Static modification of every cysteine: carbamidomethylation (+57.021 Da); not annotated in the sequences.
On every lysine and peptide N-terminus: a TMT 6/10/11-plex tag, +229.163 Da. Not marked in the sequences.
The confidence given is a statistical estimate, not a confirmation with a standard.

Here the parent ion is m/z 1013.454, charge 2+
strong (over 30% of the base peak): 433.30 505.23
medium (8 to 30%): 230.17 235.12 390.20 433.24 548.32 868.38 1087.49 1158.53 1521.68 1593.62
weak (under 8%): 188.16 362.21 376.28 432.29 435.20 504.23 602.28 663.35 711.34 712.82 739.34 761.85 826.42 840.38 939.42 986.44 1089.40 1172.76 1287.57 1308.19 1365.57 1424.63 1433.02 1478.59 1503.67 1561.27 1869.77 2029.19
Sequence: CDPHEATCYDDGK
Probability: 0.99
Molecular formula: C78[13C]8H130N20[15N]2O30S2 | Calculated mass: 2024.8974 Da | Bonds covered: 12 of 12
Annotation: 376.28 y1 | 433.30 y2 | 548.32 y3 | 663.35 y4 | 826.42 y5 | 986.44 y6 | 1087.49 y7 | 1158.53 y8 | 1287.57 y9 | 1424.63 y10 | 712.82 y10^2 | 1521.68 y11 | 390.20 b1 | 505.23 b2 | 602.28 b3 | 739.34 b4 | 868.38 b5 | 939.42 b6 | 1478.59 b10 | 1593.62 b11 | 1503.67 y11-H2O | 362.21 a1 | 711.34 a4 | 840.38 a5 | 235.12 int PH | 435.20 int PHEA | 230.17 tag ion

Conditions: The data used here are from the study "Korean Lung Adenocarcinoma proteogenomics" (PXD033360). Sample source (organism): Homo sapiens. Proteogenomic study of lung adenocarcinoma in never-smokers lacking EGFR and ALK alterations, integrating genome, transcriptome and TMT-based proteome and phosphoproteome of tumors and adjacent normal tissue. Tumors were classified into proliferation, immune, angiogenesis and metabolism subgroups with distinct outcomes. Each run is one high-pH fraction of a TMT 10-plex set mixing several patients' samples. Conditions of this sample: material: lung tissue; clinical group: never-smoker lung adenocarcinoma without EGFR or ALK alteration; extract: tryptic peptides, high-pH reversed-phase fraction, global proteome; fraction: 5. Enzyme used for proteolysis: trypsin. Instrument: Q Exactive, HCD.